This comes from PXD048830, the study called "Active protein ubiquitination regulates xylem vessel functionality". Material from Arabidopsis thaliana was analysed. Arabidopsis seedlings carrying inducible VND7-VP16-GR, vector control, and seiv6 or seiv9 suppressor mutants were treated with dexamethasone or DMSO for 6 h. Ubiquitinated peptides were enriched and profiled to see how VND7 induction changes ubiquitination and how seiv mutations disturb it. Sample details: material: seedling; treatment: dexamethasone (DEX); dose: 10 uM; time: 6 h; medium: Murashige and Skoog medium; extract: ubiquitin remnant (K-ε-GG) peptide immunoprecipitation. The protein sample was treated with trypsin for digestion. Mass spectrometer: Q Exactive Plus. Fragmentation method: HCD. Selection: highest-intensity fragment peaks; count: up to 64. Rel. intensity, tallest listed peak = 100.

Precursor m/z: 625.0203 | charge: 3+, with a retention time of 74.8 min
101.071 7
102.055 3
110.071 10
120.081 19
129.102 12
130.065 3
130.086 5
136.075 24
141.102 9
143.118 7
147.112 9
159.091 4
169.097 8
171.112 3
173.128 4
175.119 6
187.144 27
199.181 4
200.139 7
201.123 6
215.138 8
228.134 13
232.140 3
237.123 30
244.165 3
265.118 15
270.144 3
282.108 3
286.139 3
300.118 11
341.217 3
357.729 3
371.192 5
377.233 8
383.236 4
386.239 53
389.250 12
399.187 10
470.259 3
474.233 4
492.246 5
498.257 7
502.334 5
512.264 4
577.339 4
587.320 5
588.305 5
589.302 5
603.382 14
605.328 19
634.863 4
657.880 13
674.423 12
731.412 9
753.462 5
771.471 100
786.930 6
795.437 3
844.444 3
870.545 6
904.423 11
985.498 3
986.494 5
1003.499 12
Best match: TYLNLPSDVVPATLK[+114.0429]K (secure)
Modifications: a diglycine remnant of ubiquitin on K15; Error: +1.8 ppm; Intensity explained: 74%; Cleavages seen: 10 of 15; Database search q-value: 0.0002
Labelled peaks: y1-H2O (129.10) | y1-NH3 (130.09) | imm Y (136.08) | PA-CO internal (141.10) | y1 (147.11) | PA internal (169.10) | TL-CO internal (187.14) | LN-CO internal (200.14) | TL internal (215.14) | LN internal (228.13) | a2 (237.12) | b2 (265.12) | PAT internal (270.14) | PSD-H2O internal (282.11) | PSD internal (300.12) | LNL internal (341.22) | y6-H2O^2+ (377.23) | y6^2+ (386.24) | y2 (389.25) | PSDV internal (399.19) | b4-H2O (474.23) | b4 (492.25) | PSDVV internal (498.26) | y3 (502.33) | b5-H2O (587.32) | b5-NH3 (588.31) | y4 (603.38) | b5 (605.33) | y11^2+ (634.86) | y5 (674.42) | y6-H2O (753.46) | y6 (771.47) | y7 (870.55) | b9-H2O (985.50) | b9 (1003.50)